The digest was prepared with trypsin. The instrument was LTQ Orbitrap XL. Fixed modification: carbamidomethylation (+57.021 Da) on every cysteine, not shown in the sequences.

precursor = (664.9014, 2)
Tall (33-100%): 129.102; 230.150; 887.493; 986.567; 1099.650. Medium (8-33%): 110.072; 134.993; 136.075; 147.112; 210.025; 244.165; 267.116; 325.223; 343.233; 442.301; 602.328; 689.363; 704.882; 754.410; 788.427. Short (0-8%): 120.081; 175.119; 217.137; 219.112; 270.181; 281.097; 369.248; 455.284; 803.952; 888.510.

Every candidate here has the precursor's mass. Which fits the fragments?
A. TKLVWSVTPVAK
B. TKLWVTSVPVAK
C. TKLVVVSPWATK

C; TKLVVVSPWATK. How many b and y ions match? 7 for A, 5 for B and 10 for C.

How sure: 99%
Annotated peaks: 129.102 -> y1-H2O | 147.112 -> y1 | 230.150 -> b2 | 325.223 -> b3-H2O | 343.233 -> b3 | 442.301 -> b4 | 602.328 -> y5 | 689.363 -> y6 | 788.427 -> y7 | 887.493 -> y8 | 986.567 -> y9 | 1099.650 -> y10